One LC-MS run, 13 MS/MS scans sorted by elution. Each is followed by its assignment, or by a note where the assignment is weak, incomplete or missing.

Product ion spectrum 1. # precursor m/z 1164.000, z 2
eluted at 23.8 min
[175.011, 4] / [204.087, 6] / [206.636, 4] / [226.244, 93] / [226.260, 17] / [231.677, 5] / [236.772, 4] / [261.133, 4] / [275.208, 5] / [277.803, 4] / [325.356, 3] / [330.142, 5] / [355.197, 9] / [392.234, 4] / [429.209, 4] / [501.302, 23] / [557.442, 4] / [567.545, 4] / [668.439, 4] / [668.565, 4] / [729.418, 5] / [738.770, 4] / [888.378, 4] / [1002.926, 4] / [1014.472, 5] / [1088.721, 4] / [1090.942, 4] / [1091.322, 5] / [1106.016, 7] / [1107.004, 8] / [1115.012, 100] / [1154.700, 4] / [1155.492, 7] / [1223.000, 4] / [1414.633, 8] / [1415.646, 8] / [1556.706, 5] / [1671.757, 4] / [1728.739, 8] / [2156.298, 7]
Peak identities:
y(2): 275.208
y(4): 501.302
y(6): 729.418
b(3): 330.142
b(4): 429.209
b(19)^2: 1090.942
y(13)-98: 1414.633
y(15)-98: 1671.757
y(18)-98^2: 1014.472
b(16)-98: 1728.739
parent-98^2: 1115.012
parent-17^2: 1155.492
int PEK: 355.197
y(13)-98 M+1: 1415.646
Best candidate: SNQVEEKS[Phospho]EGEGEDVEPEKK - 90%

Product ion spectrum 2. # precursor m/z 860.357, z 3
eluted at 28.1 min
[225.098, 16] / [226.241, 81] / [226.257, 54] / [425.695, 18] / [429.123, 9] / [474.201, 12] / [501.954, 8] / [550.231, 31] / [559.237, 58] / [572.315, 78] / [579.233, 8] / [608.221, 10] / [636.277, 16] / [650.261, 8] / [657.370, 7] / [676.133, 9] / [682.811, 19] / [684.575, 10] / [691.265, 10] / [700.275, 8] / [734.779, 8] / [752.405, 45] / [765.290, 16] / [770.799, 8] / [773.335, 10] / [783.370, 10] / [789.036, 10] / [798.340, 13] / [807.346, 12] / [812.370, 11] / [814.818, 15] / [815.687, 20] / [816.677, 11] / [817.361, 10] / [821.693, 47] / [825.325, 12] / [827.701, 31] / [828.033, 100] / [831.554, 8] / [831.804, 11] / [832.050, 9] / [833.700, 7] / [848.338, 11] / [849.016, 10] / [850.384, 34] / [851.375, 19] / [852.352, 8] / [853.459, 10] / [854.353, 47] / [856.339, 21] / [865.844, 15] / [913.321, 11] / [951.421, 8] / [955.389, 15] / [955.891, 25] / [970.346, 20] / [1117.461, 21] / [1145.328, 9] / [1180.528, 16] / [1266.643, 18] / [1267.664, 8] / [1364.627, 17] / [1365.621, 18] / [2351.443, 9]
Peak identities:
y(6): 572.315
y(8): 850.384
y(8)^2: 425.695
y(9): 951.421
y(12): 1180.528
y(14): 1364.627
y(14)^2: 682.811
b(2): 225.098
b(5): 636.277
b(6): 773.335
b(8)^2: 474.201
b(10)^2: 608.221
b(12)^2: 700.275
b(15)^2: 814.818
y(8)-98: 752.405
y(9)-98: 853.459
y(14)-98: 1266.643
b(10)-98: 1117.461
b(10)-98^2: 559.237
b(12)-18^2: 691.265
b(13)-18^2: 734.779
b(16)-18^2: 856.339
b(18)-98^2: 955.389
parent-98^3: 827.701
parent-18^3: 854.353
b(18)-98^2 M+1: 955.891
y(14) M+1: 1365.621
Best candidate: HSHHHHSSST[Phospho]PSSAATPT[Phospho]PTAGAR - 35%; alternatively HSHHHHSSS[Phospho]TPSSAATPT[Phospho]PTAGAR - 25%; alternatively HSHHHHS[Phospho]SSTPSSAATPT[Phospho]PTAGAR - 15%; alternatively HSHHHHSS[Phospho]STPSSAATPT[Phospho]PTAGAR - 10%

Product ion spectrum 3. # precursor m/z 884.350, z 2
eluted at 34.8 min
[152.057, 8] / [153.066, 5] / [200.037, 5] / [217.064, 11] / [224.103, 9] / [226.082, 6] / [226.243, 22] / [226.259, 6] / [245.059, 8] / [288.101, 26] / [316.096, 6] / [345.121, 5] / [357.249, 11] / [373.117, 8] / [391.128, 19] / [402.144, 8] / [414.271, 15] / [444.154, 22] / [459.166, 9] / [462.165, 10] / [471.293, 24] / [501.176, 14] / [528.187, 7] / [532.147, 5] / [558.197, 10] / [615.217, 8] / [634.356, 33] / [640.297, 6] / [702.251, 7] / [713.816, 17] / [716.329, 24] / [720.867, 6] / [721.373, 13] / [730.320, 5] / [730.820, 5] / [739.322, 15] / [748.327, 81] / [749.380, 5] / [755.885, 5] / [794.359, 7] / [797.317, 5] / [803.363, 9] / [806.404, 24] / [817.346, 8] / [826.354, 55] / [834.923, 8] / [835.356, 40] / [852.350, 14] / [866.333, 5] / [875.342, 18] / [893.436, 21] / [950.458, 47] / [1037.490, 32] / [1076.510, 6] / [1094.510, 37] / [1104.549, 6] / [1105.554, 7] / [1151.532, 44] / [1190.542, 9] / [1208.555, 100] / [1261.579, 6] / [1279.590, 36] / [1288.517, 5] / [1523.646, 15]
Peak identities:
y(3): 357.249
y(4): 414.271
y(5): 471.293
y(6): 634.356
y(7): 749.380
y(8): 806.404
y(9): 893.436
y(10): 950.458
y(11): 1037.490
y(12): 1094.510
y(13): 1151.532
y(14): 1208.555
y(15): 1279.590
y(15)^2: 640.297
y(16)^2: 713.816
y(17)^2: 797.317
y(12)-18: 1076.510
y(14)-18: 1190.542
y(15)-18: 1261.579
y(17)-98^2: 748.327
b(4)-98: 391.128
b(5)-98: 462.165
parent-98^2: 835.356
parent-64^2: 852.350
parent-18^2: 875.342
Best candidate: SSS[Phospho]M[Oxidation]AGGGSGSGDYGGPIK - 90%

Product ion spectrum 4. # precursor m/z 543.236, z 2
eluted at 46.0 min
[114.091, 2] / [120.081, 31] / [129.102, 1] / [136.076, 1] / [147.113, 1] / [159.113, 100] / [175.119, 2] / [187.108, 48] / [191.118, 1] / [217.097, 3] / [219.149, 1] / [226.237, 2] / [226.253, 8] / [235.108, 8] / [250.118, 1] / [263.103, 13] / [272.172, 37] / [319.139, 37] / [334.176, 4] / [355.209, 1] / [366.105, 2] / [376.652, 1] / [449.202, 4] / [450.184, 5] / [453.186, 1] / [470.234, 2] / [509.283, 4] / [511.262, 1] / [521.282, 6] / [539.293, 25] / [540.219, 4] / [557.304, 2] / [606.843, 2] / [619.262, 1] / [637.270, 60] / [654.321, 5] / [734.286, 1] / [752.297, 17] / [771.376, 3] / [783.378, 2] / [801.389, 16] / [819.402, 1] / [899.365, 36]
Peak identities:
y(1): 175.119
y(2): 272.172
y(3): 453.186
y(4): 540.219
y(5): 637.270
y(5)^2: 319.139
y(6): 752.297
y(6)^2: 376.652
y(7): 899.365
y(7)^2: 450.184
b(2): 187.108
b(3): 334.176
b(4): 449.202
y(3)-98: 355.209
y(5)-98: 539.293
y(5)-18: 619.262
y(6)-98: 654.321
y(6)-18: 734.286
y(7)-98: 801.389
a(2): 159.113
int FD-28: 235.108
int FD: 263.103
int PST[Phospho]: 366.105
F immonium: 120.081
Best candidate: SVFDPST[Phospho]PR - 99%

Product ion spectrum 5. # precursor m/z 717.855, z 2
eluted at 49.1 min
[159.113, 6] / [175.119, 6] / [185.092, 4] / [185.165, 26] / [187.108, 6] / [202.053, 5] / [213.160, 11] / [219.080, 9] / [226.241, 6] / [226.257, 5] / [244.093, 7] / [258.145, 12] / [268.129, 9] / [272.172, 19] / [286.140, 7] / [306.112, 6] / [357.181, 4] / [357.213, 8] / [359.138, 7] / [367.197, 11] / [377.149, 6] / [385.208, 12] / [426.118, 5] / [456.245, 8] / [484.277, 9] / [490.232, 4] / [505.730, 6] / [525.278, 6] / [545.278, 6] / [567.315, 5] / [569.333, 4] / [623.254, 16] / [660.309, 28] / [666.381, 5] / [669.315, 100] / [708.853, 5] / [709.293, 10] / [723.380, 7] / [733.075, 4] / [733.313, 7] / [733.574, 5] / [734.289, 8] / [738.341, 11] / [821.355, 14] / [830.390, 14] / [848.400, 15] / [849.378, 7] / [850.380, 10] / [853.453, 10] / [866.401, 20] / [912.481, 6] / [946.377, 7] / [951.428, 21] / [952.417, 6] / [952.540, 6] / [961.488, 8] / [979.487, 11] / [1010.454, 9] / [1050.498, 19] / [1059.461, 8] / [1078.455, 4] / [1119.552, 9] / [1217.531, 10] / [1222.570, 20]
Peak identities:
y(1): 175.119
y(2): 272.172
y(5): 623.254
y(7): 850.380
y(8): 951.428
y(9): 1050.498
b(2): 185.092
b(3): 286.140
b(4): 385.208
b(5): 484.277
y(5)-98: 525.278
y(6)-17: 734.289
y(8)-98: 853.453
b(3)-18: 268.129
b(4)-18: 367.197
b(6)-18: 567.315
b(7)-18: 666.381
a(3): 258.145
a(4): 357.213
parent-18^2: 708.853
Best candidate: SPTVVTVQPSS[Phospho]PR - 90%; alternatively SPTVVTVQPS[Phospho]SPR - 10%

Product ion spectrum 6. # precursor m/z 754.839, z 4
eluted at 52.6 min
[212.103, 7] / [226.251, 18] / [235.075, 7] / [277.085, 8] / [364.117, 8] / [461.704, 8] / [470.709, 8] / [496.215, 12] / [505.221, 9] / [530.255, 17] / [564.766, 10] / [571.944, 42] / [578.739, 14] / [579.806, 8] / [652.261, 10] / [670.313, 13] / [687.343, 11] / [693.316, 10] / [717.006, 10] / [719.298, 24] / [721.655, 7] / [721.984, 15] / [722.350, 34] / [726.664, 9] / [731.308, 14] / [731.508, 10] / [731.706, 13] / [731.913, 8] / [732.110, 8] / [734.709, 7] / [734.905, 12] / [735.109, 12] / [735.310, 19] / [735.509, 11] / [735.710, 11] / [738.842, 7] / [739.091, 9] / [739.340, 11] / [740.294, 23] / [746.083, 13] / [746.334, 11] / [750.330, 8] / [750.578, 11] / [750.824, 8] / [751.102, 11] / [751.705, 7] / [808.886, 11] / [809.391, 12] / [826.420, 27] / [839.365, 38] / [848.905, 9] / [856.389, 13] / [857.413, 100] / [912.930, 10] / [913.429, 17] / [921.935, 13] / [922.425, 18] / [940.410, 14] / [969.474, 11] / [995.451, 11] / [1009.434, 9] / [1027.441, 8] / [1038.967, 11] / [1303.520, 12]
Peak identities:
y(7): 856.389
y(8): 969.474
y(12)^2: 687.343
y(14)^2: 808.886
y(15)^2: 857.413
y(15)^3: 571.944
y(16)^2: 921.935
y(17)^2: 995.451
y(18)^2: 1038.967
y(19)^3: 726.664
b(8): 740.294
b(9): 839.365
b(10): 940.410
b(10)^2: 470.709
b(11): 1027.441
b(13): 1303.520
b(13)^2: 652.261
y(15)-17^2: 848.905
y(16)-18^2: 912.930
b(10)-18^2: 461.704
b(11)-18: 1009.434
b(11)-18^2: 505.221
b(12)-18^2: 578.739
parent-64^4: 738.842
parent-18^4: 750.330
parent-17^4: 750.578
int PN: 212.103
int SM[Oxidation]: 235.075
int M[Oxidation]E: 277.085
int SM[Oxidation]E: 364.117
parent-64^4 M+1: 739.091
parent-64^4 M+2: 739.340
parent-17^4 M+1: 750.824
y(14)^2 M+1: 809.391
y(16)-18^2 M+1: 913.429
Best candidate: DGSSHQGAVTSM[Oxidation]EPNEGTFVLHNENNTK - 90%

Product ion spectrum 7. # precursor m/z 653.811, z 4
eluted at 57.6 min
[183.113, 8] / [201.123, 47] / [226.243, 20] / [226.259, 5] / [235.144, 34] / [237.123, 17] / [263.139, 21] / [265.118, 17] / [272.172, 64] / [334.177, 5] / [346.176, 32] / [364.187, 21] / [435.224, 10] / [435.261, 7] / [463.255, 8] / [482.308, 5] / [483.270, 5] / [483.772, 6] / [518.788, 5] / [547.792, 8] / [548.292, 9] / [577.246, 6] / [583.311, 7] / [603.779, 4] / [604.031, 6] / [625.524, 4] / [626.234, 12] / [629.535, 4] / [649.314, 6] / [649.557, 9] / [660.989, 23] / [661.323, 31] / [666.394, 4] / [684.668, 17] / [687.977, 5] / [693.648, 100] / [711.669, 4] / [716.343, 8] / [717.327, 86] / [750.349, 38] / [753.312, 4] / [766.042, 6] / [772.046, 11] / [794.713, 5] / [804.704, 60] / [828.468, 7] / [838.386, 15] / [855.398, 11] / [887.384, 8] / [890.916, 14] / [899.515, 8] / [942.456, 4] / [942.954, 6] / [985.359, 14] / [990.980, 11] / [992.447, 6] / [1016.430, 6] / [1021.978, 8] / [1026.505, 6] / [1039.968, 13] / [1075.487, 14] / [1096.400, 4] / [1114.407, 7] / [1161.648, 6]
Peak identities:
y(2): 272.172
y(9): 985.359
y(10): 1114.407
y(11)^2: 626.234
y(19)^2: 1039.968
y(19)^3: 693.648
y(20)^2: 1075.487
y(20)^3: 717.327
y(21)^3: 750.349
y(22)^3: 804.704
y(22)^4: 603.779
y(23)^3: 838.386
b(2): 201.123
b(3): 364.187
b(4): 463.255
y(9)-98: 887.384
y(10)-98: 1016.430
y(10)-18: 1096.400
y(11)-98^2: 577.246
y(19)-98^2: 990.980
y(20)-98^2: 1026.505
b(2)-18: 183.113
b(3)-18: 346.176
a(4): 435.261
parent-17^4: 649.557
int YV-28: 235.144
int TY-28: 237.123
int YV: 263.139
int TY: 265.118
int YVA: 334.177
int TYVA: 435.224
y(22)^4 M+1: 604.031
Best candidate: VTYVAPPRPPSPVHEGSEEGSS[Phospho]PR - 75%; alternatively VTYVAPPRPPSPVHEGSEEGS[Phospho]SPR - 15%

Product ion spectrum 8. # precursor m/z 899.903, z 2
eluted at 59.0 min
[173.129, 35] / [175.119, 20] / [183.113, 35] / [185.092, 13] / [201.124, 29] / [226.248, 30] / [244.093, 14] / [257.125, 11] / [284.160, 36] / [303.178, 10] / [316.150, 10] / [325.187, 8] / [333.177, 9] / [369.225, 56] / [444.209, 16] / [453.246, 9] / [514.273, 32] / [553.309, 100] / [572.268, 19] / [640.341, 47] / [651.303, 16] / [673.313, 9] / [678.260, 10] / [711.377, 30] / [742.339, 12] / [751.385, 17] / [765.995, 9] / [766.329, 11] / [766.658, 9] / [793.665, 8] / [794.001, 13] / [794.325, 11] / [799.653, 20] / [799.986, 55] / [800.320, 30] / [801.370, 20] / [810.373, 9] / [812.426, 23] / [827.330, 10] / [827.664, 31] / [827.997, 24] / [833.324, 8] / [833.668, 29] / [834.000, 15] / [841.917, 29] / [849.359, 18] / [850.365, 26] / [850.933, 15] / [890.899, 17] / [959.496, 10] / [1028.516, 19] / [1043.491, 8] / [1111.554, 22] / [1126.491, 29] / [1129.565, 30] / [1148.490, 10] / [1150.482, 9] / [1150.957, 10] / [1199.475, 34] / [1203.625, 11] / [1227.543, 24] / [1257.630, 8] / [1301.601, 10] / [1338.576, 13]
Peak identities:
y(1): 175.119
y(3): 369.225
y(5): 553.309
y(6): 640.341
y(7): 711.377
y(8): 812.426
y(9): 959.496
y(10): 1126.491
y(11): 1227.543
y(13)^2: 742.339
b(2): 201.124
b(3): 316.150
b(4): 444.209
b(5): 572.268
b(6): 673.313
y(10)-98: 1028.516
y(11)-98: 1129.565
y(12)-98: 1257.630
y(12)-17: 1338.576
b(2)-18: 183.113
a(2): 173.129
parent-18^2: 890.899
int SP: 185.092
int DQ: 244.093
int QQ: 257.125
Best candidate: SLDQQTS[Phospho]FTASPSPPR - 99%

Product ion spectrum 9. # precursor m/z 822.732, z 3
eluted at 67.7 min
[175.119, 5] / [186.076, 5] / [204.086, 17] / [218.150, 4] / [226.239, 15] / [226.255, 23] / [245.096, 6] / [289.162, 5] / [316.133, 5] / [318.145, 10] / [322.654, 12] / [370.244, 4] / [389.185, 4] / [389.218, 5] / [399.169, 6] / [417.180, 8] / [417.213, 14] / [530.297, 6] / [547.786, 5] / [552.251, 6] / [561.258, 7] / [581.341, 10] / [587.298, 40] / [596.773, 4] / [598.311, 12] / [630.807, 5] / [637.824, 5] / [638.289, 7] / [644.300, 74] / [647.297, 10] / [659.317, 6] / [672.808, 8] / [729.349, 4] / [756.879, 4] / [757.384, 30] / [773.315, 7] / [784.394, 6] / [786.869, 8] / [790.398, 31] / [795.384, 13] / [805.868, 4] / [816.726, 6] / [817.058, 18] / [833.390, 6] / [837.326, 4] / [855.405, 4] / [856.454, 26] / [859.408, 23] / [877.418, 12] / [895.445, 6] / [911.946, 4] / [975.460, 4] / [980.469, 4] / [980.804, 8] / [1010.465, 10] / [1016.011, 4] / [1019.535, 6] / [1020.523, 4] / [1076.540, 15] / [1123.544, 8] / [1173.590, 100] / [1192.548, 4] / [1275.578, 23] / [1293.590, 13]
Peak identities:
y(1): 175.119
y(2): 289.162
y(5): 644.300
y(5)^2: 322.654
y(6): 757.384
y(7): 856.454
y(9): 1076.540
y(10): 1173.590
y(10)^2: 587.298
y(11)^2: 637.824
y(14)^2: 795.384
b(3): 370.244
b(7): 877.418
b(9)^2: 561.258
b(10): 1192.548
b(10)^2: 596.773
b(11): 1293.590
b(11)^2: 647.297
b(14)^2: 805.868
b(15)^2: 855.405
b(16)^2: 911.946
y(14)-17^2: 786.869
b(5)-98: 581.341
b(7)-18: 859.408
b(9)-18^2: 552.251
b(10)-98^2: 547.786
b(11)-18: 1275.578
b(11)-98^2: 598.311
b(11)-18^2: 638.289
b(14)-98^2: 756.879
parent-18^3: 816.726
parent-17^3: 817.058
int PM[Oxidation]: 245.096
int PM[Oxidation]A: 316.133
int PGY: 318.145
int TPM[Oxidation]A: 417.180
int PGYV: 417.213
int PGYVI: 530.297
Best candidate: KLQQT[Phospho]PTPM[Oxidation]ATPGYVIPEENR - 95%

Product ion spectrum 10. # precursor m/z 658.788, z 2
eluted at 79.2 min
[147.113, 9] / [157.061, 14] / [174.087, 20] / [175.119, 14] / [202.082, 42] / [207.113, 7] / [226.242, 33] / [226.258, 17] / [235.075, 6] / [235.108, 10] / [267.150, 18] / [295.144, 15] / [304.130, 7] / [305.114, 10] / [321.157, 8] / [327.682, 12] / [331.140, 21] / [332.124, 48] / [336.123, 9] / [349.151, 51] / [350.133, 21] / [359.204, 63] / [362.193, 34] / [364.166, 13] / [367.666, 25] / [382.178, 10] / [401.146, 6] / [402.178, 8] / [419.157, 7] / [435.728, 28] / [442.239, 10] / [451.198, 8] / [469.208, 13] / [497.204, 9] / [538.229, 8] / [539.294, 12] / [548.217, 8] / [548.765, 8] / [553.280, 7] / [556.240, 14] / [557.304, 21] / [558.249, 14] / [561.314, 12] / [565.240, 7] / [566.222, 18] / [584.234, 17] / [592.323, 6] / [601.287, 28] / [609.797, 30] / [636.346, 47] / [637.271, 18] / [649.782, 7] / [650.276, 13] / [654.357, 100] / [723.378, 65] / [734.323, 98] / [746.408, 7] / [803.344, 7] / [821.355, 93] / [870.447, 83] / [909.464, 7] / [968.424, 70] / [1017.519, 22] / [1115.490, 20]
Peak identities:
y(1): 175.119
y(3): 359.204
y(5): 637.271
y(6): 734.323
y(6)^2: 367.666
y(7): 821.355
y(8): 968.424
y(9): 1115.490
y(9)^2: 558.249
b(2): 202.082
b(3): 349.151
y(4)-98: 442.239
y(5)-98: 539.294
y(6)-98: 636.346
y(7)-98: 723.378
y(7)-18: 803.344
y(7)-98^2: 362.193
y(7)-18^2: 402.178
y(8)-98: 870.447
y(8)-98^2: 435.728
y(9)-98: 1017.519
b(3)-18: 331.140
b(3)-17: 332.124
b(5)-18: 565.240
b(5)-17: 566.222
a(2): 174.087
a(3): 321.157
parent-98^2: 609.797
parent-18^2: 649.782
parent-17^2: 650.276
int SF-28: 207.113
int SF: 235.108
int FF-28: 267.150
int FF: 295.144
int SFF-18: 364.166
int SFF: 382.178
int SFFS: 469.208
Best candidate: NSFFSPPT[Phospho]PSR - 95%

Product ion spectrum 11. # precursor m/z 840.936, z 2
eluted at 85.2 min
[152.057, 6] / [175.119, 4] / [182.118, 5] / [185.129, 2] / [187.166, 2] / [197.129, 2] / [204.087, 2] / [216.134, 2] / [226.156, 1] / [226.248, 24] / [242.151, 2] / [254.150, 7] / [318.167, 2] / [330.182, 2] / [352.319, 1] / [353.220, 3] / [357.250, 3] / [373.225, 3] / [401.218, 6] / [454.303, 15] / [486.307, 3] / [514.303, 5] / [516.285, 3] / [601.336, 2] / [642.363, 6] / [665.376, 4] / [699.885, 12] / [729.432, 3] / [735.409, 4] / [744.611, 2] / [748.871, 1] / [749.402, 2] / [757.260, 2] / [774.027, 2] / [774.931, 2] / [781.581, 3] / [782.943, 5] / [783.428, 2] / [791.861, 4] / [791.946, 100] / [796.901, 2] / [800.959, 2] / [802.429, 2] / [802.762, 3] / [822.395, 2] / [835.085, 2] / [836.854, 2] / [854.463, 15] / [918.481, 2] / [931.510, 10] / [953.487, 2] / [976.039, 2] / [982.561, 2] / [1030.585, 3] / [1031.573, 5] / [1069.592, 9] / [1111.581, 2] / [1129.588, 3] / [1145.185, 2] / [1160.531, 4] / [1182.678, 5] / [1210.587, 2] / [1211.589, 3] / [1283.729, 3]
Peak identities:
y(3): 357.250
y(4): 454.303
y(8): 854.463
y(9): 982.561
y(10): 1069.592
y(11): 1182.678
y(12)^2: 665.376
y(13)^2: 748.871
b(2): 185.129
y(13)-98^2: 699.885
y(14)-98^2: 735.409
b(3)-98: 254.150
b(4)-98: 401.218
b(5)-98: 514.303
b(6)-98: 601.336
b(7)-98: 729.432
b(11)-98: 1129.588
parent-98^2: 791.946
int SK: 216.134
int KP: 226.156
Best candidate: LAS[Phospho]FISKPDSTPPLK - 99%

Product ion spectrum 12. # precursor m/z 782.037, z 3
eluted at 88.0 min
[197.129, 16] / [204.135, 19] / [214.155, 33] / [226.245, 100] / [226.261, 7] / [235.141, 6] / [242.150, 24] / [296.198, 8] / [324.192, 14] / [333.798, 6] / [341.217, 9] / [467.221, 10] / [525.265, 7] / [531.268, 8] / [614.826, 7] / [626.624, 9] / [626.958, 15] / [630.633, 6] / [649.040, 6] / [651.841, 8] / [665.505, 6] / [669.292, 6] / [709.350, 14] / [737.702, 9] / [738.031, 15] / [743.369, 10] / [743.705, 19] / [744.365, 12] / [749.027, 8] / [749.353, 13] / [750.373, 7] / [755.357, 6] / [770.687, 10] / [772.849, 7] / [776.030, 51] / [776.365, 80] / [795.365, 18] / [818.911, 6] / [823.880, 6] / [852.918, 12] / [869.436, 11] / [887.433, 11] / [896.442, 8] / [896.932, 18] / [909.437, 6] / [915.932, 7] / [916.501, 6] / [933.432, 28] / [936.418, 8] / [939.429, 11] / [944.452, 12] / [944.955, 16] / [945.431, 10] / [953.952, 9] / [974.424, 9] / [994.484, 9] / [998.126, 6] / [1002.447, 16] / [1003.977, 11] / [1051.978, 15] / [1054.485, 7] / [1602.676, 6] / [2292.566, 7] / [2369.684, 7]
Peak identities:
y(2): 204.135
y(8): 933.432
y(8)^2: 467.221
y(9)^2: 531.268
y(11)^2: 651.841
y(12)^2: 709.350
y(16)^2: 945.431
y(17)^2: 1002.447
y(18)^2: 1051.978
b(2): 242.150
b(3): 341.217
y(8)-64: 869.436
y(15)-98^2: 852.918
y(16)-98^2: 896.442
y(16)-18^2: 936.418
b(3)-17: 324.192
b(5)-17: 525.265
b(9)-98: 944.452
a(2): 214.155
parent-18^3: 776.030
parent-17^3: 776.365
Best candidate: QLVNSS[Phospho]FADLQKPQM[Oxidation]ELDGK - 90%

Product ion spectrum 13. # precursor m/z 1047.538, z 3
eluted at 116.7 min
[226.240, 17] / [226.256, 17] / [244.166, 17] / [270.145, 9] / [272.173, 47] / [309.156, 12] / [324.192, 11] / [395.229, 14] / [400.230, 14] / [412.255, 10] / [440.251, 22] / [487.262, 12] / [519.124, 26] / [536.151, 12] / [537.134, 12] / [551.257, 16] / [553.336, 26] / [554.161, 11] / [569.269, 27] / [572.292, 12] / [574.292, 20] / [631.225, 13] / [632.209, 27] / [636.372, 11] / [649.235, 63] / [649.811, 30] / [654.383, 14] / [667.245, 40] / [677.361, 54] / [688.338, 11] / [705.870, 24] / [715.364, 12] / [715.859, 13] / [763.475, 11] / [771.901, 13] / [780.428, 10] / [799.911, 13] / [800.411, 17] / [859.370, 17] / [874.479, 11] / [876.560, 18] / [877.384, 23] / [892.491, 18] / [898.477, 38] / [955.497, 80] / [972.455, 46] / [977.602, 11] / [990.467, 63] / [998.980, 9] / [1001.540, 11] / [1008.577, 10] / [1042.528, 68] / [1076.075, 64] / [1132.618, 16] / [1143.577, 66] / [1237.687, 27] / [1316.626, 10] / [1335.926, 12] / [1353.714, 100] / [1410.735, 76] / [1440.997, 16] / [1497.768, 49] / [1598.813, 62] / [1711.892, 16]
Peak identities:
y(2): 272.173
y(4): 400.230
y(5): 487.262
y(6): 574.292
y(7): 688.338
y(9): 898.477
y(10): 955.497
y(11): 1042.528
y(12): 1143.577
y(12)^2: 572.292
y(14): 1353.714
y(14)^2: 677.361
y(15): 1410.735
y(15)^2: 705.870
y(16): 1497.768
y(17): 1598.813
y(17)^2: 799.911
y(18): 1711.892
y(23)^2: 1076.075
y(24)^2: 1132.618
y(26)^2: 1237.687
b(5): 554.161
b(6): 667.245
b(8): 877.384
b(9): 990.467
b(13): 1316.626
b(5)-18: 536.151
b(5)-17: 537.134
b(6)-98: 569.269
b(6)-18: 649.235
b(8)-18: 859.370
b(9)-98: 892.491
b(9)-18: 972.455
int PAT: 270.145
int PATGL: 440.251
int PATGLI: 553.336
y(17)^2 M+1: 800.411
Best candidate: QNS[Phospho]GSIPILPATGLITSGPITSGPLNSSGAPR - 98%

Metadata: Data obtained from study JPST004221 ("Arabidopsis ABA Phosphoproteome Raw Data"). Taxon: Arabidopsis thaliana. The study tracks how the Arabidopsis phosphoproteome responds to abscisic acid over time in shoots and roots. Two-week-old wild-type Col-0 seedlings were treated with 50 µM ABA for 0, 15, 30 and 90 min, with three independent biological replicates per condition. Conditions of this sample: strain: Col-0; genotype: wild type; material: root; treatment: abscisic acid (ABA); dose: 50 µM; time: 0 min; extract: phosphopeptide enrichment (HAMMOC). The enzyme used for digestion was trypsin. The mass spectrometer used was Q Exactive, with HCD as the fragmentation method.